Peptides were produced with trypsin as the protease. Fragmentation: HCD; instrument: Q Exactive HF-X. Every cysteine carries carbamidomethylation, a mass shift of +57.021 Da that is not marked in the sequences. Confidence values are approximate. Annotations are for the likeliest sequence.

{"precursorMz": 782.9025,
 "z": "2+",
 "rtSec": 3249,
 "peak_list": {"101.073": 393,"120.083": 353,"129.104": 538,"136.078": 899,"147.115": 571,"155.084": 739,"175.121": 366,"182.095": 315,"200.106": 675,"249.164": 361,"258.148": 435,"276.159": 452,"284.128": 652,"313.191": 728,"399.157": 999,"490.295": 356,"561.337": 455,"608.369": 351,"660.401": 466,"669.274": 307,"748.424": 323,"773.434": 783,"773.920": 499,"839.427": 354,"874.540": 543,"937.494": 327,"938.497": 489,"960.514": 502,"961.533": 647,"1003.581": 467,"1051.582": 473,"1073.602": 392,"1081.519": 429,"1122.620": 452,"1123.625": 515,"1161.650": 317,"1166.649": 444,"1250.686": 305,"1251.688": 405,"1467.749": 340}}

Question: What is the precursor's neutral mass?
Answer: 1563.790 Da, i.e. (m/z − 1.00728) × 2.

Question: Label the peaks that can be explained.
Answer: 147.115 (y1) | 276.159 (y2) | 490.295 (y4) | 561.337 (y5) | 660.401 (y6) | 874.540 (y8) | 1003.581 (y9) | 1166.649 (y10) | 1467.749 (y13) | 155.084 (b2) | 284.128 (b3) | 399.157 (b4) | 129.104 (y1-H2O) | 258.148 (y2-H2O) | 136.078 (imm Y)

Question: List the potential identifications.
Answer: PGEDYETIVATIEK
How sure: 0.99
Competing matches: none close